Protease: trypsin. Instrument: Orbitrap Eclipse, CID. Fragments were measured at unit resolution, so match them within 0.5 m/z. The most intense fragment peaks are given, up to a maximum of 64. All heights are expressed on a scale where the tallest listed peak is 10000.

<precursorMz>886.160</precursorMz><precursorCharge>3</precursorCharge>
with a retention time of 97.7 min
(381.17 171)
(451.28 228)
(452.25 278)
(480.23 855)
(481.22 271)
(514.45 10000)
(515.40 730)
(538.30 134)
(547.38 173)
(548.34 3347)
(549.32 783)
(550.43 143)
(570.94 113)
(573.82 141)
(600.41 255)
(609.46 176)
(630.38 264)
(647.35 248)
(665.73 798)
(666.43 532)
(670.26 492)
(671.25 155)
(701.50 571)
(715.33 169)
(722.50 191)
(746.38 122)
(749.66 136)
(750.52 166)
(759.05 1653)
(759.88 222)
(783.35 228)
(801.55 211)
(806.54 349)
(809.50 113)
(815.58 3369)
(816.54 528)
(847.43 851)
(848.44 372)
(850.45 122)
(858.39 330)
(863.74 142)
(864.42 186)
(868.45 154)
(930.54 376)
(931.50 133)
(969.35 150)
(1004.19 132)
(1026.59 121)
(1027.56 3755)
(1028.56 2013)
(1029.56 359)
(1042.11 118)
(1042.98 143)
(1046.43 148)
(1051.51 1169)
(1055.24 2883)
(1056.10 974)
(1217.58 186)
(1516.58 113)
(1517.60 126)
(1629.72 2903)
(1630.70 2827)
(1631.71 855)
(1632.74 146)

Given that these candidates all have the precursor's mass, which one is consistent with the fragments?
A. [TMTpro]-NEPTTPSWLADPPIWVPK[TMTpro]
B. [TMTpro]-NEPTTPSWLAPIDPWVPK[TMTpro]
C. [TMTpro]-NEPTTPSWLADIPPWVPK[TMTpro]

(C)
The b and y ion matches total 9 for A, 8 for B and 13 for C.

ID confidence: confident
Fragment assignments: 451.28: y(1), 514.45: y(6)^2, 548.34: y(2), 549.32: y(2) M+1, 630.38: y(3)-NH3, 647.35: y(3), 665.73: b(9)^2, 701.50: b(10)^2, 746.38: b(4), 759.05: b(11)^2, 806.54: b(12)-H2O^2, 815.58: b(12)^2, 847.43: b(5), 848.44: b(5) M+1, 930.54: y(5), 931.50: y(5) M+1, 1027.56: y(6), 1028.56: y(6) M+1, 1055.24: y(16)^2 or b(16)^2, 1629.72: b(12), 1630.70: b(12) M+1